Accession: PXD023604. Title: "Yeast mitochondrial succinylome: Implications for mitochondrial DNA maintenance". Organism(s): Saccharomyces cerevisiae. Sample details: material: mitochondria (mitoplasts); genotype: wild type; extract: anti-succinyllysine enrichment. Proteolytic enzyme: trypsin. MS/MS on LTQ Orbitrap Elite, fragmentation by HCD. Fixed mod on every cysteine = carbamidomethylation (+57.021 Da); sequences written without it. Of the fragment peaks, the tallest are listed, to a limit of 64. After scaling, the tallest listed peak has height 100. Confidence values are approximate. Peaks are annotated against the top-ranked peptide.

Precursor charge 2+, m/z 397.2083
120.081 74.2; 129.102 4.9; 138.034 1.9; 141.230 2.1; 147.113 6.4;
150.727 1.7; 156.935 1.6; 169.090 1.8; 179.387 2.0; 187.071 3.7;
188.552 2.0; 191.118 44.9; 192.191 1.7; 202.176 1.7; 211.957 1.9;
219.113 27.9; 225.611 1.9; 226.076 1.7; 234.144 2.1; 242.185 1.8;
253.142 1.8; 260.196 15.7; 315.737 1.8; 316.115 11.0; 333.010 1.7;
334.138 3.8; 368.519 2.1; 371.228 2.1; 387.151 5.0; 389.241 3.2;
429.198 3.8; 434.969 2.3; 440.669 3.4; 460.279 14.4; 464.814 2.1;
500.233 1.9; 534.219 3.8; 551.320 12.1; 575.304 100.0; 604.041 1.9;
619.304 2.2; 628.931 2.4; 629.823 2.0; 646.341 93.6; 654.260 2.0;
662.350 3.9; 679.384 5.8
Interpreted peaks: 575.30 (y5); 646.34 (y6); 120.08 (imm(F)); 191.12 (a2); 219.11 (b2); 260.20 (y2); 460.28 (y4); 316.12 (internal DAE); 147.11 (y1); 387.15 (internal ADAE); 129.10 (y1-H2O); 429.20 (internal DAEL); 334.14 (b3); 534.22 (b5); 187.07 (internal AD); 389.24 (y3); 371.23 (y3-H2O); 242.19 (y2-H2O)
Interpretation: FADAELK
Estimated confidence: 99%
Error: +0.3 ppm; Intensity explained: 85%; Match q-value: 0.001; Organism: Saccharomyces cerevisiae; Order not fixed by the main ion series: none